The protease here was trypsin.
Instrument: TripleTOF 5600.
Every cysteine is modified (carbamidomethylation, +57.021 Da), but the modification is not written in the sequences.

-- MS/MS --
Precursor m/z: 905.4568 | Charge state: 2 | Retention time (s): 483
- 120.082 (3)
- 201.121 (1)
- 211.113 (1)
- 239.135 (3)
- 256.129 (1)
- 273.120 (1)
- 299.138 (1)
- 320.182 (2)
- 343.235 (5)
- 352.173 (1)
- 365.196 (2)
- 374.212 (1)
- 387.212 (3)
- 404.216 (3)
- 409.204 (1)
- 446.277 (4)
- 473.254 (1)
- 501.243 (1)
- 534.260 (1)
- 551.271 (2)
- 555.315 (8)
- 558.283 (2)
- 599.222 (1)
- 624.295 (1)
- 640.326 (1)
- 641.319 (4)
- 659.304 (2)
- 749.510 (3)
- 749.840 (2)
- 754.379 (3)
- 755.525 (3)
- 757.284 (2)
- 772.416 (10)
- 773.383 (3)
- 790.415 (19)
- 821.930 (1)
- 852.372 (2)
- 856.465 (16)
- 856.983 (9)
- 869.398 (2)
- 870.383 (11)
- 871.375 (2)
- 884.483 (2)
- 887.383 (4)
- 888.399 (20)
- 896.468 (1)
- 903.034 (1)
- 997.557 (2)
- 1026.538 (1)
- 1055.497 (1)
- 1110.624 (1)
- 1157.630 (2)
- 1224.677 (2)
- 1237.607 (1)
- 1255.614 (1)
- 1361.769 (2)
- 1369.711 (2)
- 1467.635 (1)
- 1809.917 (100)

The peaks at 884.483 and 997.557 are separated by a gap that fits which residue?
Gap: 113.074 | Match: leucine or isoleucine (L/I) | Residue mass: 113.084

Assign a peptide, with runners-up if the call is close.
#1 APS[Phospho]LHNLLESIPDPVK (99%)

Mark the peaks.
343.235: y3; 555.315: y5; 856.465: prec-H3PO4 2+; 884.483: y8; 896.468: prec-H2O 2+; 997.557: y9; 1055.497: b9; 1157.630: b11-H3PO4; 1224.677: y11; 1237.607: b11-H2O; 1255.614: b11; 1369.711: b13-H3PO4; 1809.917: prec

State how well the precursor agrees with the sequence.
With a calculated m/z of 905.4610, the error comes to -4.6 ppm.

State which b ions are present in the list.
b9 and b11.

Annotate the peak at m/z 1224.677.
For m/z 1224.677, the assignment is y11: the last 11 residues (NLLESIPDPVK), charge 1+.